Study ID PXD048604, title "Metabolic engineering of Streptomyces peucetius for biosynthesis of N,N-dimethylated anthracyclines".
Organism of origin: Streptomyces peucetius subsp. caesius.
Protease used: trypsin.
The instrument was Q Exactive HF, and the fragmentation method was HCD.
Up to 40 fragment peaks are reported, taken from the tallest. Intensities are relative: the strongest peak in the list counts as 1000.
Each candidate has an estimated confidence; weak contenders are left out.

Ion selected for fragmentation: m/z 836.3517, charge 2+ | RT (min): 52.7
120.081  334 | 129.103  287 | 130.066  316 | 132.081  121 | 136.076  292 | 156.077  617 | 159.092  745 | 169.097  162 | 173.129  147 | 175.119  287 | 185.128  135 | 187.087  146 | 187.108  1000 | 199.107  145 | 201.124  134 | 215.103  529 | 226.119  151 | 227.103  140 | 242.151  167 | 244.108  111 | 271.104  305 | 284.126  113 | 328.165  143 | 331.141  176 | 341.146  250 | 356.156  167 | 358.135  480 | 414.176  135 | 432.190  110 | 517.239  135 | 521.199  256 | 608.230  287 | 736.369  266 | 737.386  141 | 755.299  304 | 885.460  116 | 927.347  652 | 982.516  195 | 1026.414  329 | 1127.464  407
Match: DVSGWTVGDFSYSDH
P(correct): 0.99
Mods: none
Formula: C74H98N18O27
Calculated monoisotopic mass: 1670.6849 Da
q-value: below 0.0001
Peak labels:
120.081 immonium F
136.076 immonium Y
156.077 y1
159.092 immonium W
173.129 int TV-CO
187.108 a2
201.124 int TV
215.103 b2
244.108 int GW
271.104 y2
284.126 b3-H2O
331.141 int SGW
341.146 b4-H2O
358.135 y3
432.190 int SGWT
521.199 y4
608.230 y5
755.299 y6
927.347 y8
1026.414 y9
1127.464 y10